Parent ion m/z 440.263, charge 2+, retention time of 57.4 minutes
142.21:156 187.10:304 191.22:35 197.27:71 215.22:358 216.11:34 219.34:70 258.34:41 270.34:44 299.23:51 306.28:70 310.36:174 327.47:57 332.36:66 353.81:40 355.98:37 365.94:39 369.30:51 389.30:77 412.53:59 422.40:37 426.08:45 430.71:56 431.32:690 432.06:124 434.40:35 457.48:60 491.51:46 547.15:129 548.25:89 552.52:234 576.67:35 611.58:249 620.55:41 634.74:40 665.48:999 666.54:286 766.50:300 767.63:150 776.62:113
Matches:
1) ITLYLEK (98%)
Formula: C42H70N8O12 | Calculated monoisotopic mass: 878.5113 Da | Share of listed intensity explained: 65% | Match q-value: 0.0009 | Precursor neutral mass: 878.511 Da
Explained peaks:
187.10	a2
197.27	b2-H2O
215.22	b2
310.36	b3-H2O
389.30	y3
431.32	prec-H2O++
552.52	y4
665.48	y5
666.54	y5 isotope
766.50	y6
767.63	y6 isotope

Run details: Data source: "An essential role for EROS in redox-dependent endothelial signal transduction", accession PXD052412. Organism(s): Homo sapiens. Conditions of this sample: strain: HUVEC; material: cells. Enzymatic digestion was performed using trypsin. Peptides were fragmented with CID and the spectra were recorded on LTQ Orbitrap Elite. Fragment masses are of low resolution, good to about 0.5 m/z.